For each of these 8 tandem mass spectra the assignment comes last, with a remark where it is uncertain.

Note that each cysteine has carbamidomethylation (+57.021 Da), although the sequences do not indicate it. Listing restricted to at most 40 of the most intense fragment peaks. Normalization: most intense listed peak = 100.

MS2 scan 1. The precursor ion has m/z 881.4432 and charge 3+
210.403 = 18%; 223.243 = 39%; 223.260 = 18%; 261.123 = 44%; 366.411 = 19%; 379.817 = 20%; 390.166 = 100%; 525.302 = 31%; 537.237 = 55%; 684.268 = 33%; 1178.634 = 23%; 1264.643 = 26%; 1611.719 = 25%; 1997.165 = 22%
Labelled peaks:
* 261.123 = b2
* 390.166 = b3
* 525.302 = PGATVV internal
* 537.237 = b4
* 684.268 = b5
* 1264.643 = y12
Leading candidate: (+42.01)-AFEFM(+15.99)PGATVVGISYNNGVVLAAEK
Estimated confidence: 60%
Measured neutral mass: 2641.308 Da

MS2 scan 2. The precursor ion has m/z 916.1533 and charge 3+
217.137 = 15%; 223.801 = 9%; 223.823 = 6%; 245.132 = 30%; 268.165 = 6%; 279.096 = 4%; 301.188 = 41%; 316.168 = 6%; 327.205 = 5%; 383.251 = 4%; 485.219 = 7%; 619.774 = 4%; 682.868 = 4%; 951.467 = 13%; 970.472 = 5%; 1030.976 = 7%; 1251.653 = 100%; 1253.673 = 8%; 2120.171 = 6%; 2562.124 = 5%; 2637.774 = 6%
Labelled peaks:
* 217.137 = a2
* 245.132 = b2
* 268.165 = PVA internal
* 301.188 = y3
* 316.168 = b3
* 682.868 = y14^2
* 970.472 = b10
* 1251.653 = y13
Leading candidate: LMACGPVAGLAEVLIPAVHAGSSIMPGK
Estimated confidence: 60%
Measured neutral mass: 2745.438 Da

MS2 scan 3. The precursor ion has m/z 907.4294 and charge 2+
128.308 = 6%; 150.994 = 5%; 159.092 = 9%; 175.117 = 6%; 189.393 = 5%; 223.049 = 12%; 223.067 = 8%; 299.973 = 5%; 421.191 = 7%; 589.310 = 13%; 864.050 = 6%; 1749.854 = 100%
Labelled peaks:
* 159.092 = Imm-W
* 175.117 = y1
* 421.191 = b3
* 589.310 = y4
Leading candidate: YAWVM(+15.99)DSIKDERER
Estimated confidence: 60%
Measured neutral mass: 1812.844 Da

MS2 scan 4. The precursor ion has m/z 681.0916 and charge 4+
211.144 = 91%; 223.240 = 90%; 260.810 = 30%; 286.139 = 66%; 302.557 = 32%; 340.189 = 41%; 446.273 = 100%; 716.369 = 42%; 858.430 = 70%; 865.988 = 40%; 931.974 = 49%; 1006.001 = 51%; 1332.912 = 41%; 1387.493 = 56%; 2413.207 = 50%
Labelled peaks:
* 286.139 = b3
* 340.189 = PLE internal
* 446.273 = y4
* 716.369 = y14^2
* 858.430 = y16^2
* 931.974 = y17^2
Leading candidate: DGLSPLEFFFHAMGGREGLVDTAVR
Estimated confidence: 60%
Measured neutral mass: 2720.337 Da

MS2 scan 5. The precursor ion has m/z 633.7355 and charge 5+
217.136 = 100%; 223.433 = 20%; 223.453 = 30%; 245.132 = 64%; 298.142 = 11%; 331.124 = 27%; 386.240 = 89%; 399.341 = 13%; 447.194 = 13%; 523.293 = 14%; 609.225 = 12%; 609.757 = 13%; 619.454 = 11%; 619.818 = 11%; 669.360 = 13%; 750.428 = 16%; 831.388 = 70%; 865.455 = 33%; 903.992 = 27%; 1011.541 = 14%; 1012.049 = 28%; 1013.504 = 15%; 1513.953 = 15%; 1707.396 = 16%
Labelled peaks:
* 217.136 = a2
* 245.132 = b2
* 331.124 = TND internal
* 386.240 = y4
* 523.293 = y5
* 750.428 = y7
* 831.388 = b8
* 865.455 = y8
* 1013.504 = b10-H2O
Leading candidate: MLVDSLGDVTITNDGATILKEIDVQHPAAK
Estimated confidence: 60%
Measured neutral mass: 3163.641 Da

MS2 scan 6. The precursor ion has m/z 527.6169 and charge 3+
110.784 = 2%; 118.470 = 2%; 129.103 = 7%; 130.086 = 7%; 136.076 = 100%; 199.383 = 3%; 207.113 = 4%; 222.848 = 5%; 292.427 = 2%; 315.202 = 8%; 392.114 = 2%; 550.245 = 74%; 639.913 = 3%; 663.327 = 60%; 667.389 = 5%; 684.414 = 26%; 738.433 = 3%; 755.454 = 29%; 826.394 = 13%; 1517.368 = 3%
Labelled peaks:
* 129.103 = y1-H2O
* 130.086 = y1-NH3
* 136.076 = Imm-Y
* 315.202 = y3
* 550.245 = b4
* 663.327 = b5
* 667.389 = y6-NH3
* 684.414 = y6
* 738.433 = y7-NH3
* 755.454 = y7
* 826.394 = b6
Leading candidate: RMFDLYANVRPAK
Estimated confidence: 90%
Modified residues: none
Calculated monoisotopic mass: 1579.8293 Da
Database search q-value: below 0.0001
Measured neutral mass: 1579.829 Da

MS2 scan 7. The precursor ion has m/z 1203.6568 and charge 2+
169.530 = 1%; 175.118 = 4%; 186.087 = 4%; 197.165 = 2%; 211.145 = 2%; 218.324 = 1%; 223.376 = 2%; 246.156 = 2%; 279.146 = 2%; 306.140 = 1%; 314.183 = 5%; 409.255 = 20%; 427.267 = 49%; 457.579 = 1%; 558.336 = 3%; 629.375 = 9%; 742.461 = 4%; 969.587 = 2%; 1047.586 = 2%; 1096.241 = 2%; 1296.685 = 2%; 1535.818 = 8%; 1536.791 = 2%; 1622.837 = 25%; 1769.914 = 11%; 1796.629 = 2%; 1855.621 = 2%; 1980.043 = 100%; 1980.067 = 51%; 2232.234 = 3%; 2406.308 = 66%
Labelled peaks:
* 175.118 = y1
* 186.087 = b2
* 211.145 = LP internal
* 246.156 = y2
* 314.183 = b3
* 409.255 = b4-H2O
* 427.267 = b4
* 558.336 = y5
* 629.375 = y6
* 742.461 = y7
* 969.587 = y9
* 1535.818 = y15
* 1622.837 = y16
* 1769.914 = y17
* 1980.043 = y19
* 2232.234 = b22
* 2406.308 = parent
Leading candidate: GQKLPIFSGSGMPHNILAAQIAR
Estimated confidence: 99%
Modified residues: none
Calculated monoisotopic mass: 2405.3002 Da
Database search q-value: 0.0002
Measured neutral mass: 2405.299 Da

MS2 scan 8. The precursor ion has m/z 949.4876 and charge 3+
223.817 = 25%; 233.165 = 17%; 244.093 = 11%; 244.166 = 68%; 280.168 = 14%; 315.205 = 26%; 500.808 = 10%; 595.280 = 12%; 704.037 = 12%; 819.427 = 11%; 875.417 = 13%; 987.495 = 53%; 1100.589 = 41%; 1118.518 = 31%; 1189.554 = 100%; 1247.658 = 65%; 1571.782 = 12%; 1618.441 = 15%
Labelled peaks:
* 244.093 = EN internal
* 244.166 = y2
* 315.205 = y3
* 595.280 = b10^2
* 987.495 = y9
* 1100.589 = y10
* 1118.518 = b9
* 1189.554 = b10
* 1247.658 = y11
Leading candidate: EIFREAEENAPSIIFIDEIDSIAPK
Estimated confidence: 90%
Modified residues: none
Calculated monoisotopic mass: 2845.4386 Da
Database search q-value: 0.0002
Measured neutral mass: 2845.441 Da

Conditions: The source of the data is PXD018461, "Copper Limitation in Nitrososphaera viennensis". The sample analysed here came from Nitrososphaera viennensis EN76. The protease here was trypsin. Measured on Q Exactive Plus. Processing: isotope clusters collapsed and converted to charge 1; other peaks left as measured.